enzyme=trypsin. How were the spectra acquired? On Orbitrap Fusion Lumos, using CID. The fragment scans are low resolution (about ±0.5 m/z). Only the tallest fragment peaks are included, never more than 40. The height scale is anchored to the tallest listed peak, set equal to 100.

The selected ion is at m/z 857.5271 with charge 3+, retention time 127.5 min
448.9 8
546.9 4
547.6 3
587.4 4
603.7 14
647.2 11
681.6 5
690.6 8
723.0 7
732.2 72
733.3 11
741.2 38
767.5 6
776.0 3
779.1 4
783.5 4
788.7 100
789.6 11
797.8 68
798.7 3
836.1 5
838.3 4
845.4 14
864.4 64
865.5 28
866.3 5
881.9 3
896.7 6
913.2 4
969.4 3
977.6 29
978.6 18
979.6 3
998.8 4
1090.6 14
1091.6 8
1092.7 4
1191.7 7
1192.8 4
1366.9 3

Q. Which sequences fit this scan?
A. (tmt)-K(tmt)PVIPVLSSTILPSTYQIR - very strong

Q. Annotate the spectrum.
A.
b4(2+)	448.9
b6(2+)	546.9
b1	587.4
b7(2+)	603.7
b8(2+)	647.2
b9-H2O(2+)	681.6
b9(2+)	690.6
b10-H2O(2+)	732.2
b10(2+)	741.2
y6	767.5
b3	783.5
b11(2+)	797.8
y15(2+)	838.3
b12-H2O(2+) or b12-NH3(2+)	845.4
y7	864.4
y7 iso1	865.5
b4	896.7
y8	977.6
y8 iso1	978.6
y9	1090.6
y9 iso1	1091.6
y10	1191.7
y10 iso1	1192.8